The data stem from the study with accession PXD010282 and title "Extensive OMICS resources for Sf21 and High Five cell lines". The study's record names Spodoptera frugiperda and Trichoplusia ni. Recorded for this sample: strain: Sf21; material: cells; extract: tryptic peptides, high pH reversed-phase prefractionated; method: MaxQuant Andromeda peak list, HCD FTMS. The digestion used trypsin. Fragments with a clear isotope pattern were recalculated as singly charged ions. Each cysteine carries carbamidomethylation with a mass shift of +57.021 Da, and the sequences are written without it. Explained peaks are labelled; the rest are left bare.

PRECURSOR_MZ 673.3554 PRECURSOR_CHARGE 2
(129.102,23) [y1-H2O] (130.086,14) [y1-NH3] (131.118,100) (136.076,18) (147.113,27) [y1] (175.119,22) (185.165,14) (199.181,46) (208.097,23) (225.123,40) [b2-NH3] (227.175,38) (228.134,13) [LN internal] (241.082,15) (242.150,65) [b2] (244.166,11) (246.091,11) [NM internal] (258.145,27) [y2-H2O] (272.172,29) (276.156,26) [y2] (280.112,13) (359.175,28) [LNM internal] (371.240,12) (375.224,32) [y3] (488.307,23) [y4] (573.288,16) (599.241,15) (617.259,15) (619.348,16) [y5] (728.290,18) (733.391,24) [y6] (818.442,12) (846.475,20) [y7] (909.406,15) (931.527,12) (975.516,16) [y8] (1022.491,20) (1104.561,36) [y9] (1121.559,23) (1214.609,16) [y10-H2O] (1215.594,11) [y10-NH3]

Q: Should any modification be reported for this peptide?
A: The answer is no.

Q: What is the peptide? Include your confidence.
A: LQEELNMLVEK (0.99)

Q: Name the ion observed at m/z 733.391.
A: You are looking at y6 at m/z 733.391, which corresponds to the last 6 residues (NMLVEK), charge 1+.